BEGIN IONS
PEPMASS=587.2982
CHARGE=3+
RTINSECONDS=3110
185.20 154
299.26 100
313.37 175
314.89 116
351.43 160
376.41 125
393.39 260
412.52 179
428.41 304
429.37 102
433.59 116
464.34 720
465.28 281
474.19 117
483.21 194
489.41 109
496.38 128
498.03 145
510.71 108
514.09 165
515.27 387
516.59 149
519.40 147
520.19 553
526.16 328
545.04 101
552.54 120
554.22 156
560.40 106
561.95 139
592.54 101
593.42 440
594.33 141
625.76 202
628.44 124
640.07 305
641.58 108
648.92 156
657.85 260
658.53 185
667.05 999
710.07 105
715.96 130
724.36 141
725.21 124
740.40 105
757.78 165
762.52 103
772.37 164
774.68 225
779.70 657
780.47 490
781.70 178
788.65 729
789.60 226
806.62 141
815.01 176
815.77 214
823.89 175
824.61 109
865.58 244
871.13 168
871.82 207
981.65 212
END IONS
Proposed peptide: IAQDPKGLGTWEAW[Dioxidation]R (strong)
Mods: dioxidation on W14 | Formula: C79H118N22O24 | Monoisotopic mass: 1758.8689 Da | Share of listed intensity explained: 44% | Bond coverage: 8 of 14
Fragment ions: y2 = 393.39 | y3 = 464.34 | y4 = 593.42 | y11(2+) = 667.05 | y13(2+) = 788.65 | b2 = 185.20 | b3 = 313.37 | b4 = 428.41 | b8(2+) = 412.52 | b10 = 981.65 | b12(2+) = 648.92 | y5-NH3 = 762.52 | b12-H2O(2+) = 640.07 | y8(2+) or y13(3+) = 526.16 | y13-H2O(2+) or y5 = 779.70 | b4+i = 429.37 | y3+i = 465.28 | y4+i = 594.33

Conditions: Species: Sus scrofa domesticus. Experimental condition: strain: Pietrain; material: epididymal spermatozoa; health: mature fertile; fraction: gel band 18; extract: SDS extraction, SDS-PAGE in-gel tryptic digest. The protein sample was treated with trypsin for digestion. Acquisition: CID on LTQ Orbitrap Velos. MS2 resolution: low (0.5 m/z tolerance).